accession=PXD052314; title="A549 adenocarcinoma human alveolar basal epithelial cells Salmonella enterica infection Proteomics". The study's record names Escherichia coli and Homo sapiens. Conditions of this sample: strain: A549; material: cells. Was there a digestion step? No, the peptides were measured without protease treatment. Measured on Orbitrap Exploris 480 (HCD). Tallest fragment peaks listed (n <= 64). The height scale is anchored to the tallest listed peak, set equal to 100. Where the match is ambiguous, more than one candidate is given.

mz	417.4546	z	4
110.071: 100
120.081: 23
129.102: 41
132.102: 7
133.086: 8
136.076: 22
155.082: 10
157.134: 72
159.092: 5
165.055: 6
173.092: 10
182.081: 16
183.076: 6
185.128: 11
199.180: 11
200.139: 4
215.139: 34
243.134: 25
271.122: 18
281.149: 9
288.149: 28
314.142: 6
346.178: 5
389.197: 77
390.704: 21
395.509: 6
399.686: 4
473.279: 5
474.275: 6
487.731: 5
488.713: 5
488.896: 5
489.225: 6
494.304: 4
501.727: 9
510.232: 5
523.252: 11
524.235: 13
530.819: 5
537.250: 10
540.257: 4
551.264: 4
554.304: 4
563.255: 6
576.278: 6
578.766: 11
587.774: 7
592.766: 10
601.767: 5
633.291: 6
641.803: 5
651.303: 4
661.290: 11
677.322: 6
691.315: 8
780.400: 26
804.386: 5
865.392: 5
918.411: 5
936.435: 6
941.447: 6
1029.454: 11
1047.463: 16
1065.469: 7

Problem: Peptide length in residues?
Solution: Residues: 15.

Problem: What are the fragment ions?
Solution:
m/z 182.081: y1
m/z 281.149: y2
m/z 576.278: y5
m/z 804.386: y7
m/z 941.447: y8
m/z 641.803: y11++
m/z 677.322: y12++
m/z 185.128: b2
m/z 157.134: a2
m/z 110.071: Imm-H
m/z 120.081: Imm-F
m/z 136.076: Imm-Y

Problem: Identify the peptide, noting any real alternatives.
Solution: AIEAGFHHIDSAHVY (near certain, 99%)

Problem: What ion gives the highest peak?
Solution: It is Imm-H at m/z 110.071: the immonium ion of histidine.

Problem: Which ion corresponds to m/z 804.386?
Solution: m/z 804.386 is y7: the last 7 residues (IDSAHVY), charge 1+.